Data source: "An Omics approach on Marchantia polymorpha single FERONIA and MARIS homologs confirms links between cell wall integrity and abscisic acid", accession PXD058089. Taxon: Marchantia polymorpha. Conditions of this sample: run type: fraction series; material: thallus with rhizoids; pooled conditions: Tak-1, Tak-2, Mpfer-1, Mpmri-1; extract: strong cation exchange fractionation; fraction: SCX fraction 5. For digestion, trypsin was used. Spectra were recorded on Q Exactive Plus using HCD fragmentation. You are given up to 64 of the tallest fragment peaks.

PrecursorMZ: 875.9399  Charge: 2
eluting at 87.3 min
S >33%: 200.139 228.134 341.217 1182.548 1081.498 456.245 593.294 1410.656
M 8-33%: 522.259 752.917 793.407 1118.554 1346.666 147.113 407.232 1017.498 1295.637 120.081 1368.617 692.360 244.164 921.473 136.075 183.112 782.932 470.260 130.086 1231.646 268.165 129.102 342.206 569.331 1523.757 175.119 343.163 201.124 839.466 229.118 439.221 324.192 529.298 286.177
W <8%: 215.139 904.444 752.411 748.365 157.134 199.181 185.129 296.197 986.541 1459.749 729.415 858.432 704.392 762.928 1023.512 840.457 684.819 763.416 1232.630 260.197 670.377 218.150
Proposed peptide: NLLDLTC[+57.0215]QTVADM[+15.9949]IK, probability 99%
Modifications: carbamidomethylation on C7 and oxidation on M13; Formula: C73H127N19O26S2; Calculated monoisotopic mass: 1749.8641 Da; Precursor error: +0.7 ppm; Explained intensity: 73%; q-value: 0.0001
Peaks accounted for: a2 at 200.14 | b2 at 228.13 | b3 at 341.22 | y10 at 1182.55 | y9 at 1081.50 | b4 at 456.25 | y5 at 593.29 | y12 at 1410.66 | y4 at 522.26 | y7 at 793.41 | y10-64 at 1118.55 | y12-64 at 1346.67 | y1 at 147.11 | y3 at 407.23 | y9-64 at 1017.50 | y11 at 1295.64 | y6 at 692.36 | y8 at 921.47 | internal-TV-18 at 183.11 | y1-17 at 130.09 | y1-18 at 129.10 | b5 at 569.33 | y13 at 1523.76 | internal-TV at 201.12 | internal-LD at 229.12 | b4-17 at 439.22 | b3-17 at 324.19 | y5-64 at 529.30 | internal-LT at 215.14 | y8-17 at 904.44 | y13-64 at 1459.75 | y7-64 at 729.42 | y2 at 260.20 | b6 at 670.38